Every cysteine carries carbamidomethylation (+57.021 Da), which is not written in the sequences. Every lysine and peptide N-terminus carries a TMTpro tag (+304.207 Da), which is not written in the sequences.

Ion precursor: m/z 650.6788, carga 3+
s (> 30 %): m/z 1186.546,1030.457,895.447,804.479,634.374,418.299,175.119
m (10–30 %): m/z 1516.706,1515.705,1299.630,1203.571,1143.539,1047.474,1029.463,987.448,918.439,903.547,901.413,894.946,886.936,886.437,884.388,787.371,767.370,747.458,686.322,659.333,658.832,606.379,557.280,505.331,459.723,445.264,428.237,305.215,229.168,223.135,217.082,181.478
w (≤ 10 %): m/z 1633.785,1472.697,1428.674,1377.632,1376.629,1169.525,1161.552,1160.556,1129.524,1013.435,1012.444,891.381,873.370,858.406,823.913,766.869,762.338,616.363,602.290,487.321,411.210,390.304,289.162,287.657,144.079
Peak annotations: 175.119 -> y1; 445.264 -> y3; 223.135 -> y3++; 287.657 -> y4++; 918.439 -> y7; 459.723 -> y7++; 1047.474 -> y8; 1203.571 -> y10; 602.290 -> y10++; 658.832 -> y11++; 766.869 -> y13++; 418.299 -> b1; 505.331 -> b2; 634.374 -> b3; 747.458 -> b4; 804.479 -> b5; 903.547 -> b6; 428.237 -> y3-NH3; 557.280 -> y4-NH3; 686.322 -> y5-NH3; 787.371 -> y6-NH3; 901.413 -> y7-NH3; 1029.463 -> y8-H2O; 1030.457 -> y8-NH3; 1129.524 -> y9-NH3; 1186.546 -> y10-NH3; 1299.630 -> y11-NH3; 1428.674 -> y12-NH3; 1515.705 -> y13-NH3; 487.321 -> b2-H2O; 616.363 -> b3-H2O; 390.304 -> a1; 606.379 -> a3; 217.082 -> internal-SQ[+0.9840]; 305.215 -> intact tag; 659.333 -> y11++ 13C; 767.370 -> y13++ 13C; 1516.706 -> y13-NH3 13C
Candidates:
- LSQ[+0.9840]IGVENTEENRR	99%
Modifications: deamidation on Q3 | Formula: C74[13C]7H137N23[15N]2O30 | Theoretical neutral mass: 1949.0139 Da | Matched intensity: 68% | Observed mass: 1949.015 Da

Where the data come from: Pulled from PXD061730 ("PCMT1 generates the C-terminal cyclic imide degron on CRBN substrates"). The study's record names Homo sapiens and Mus musculus. The sample: run type: fraction series; material: hippocampus; tmt channels: wild type and Crbn knockout mice (4 each); fraction: 14. Digest: trypsin. The peptide ions were fragmented by HCD; the mass spectrometer was Orbitrap Eclipse.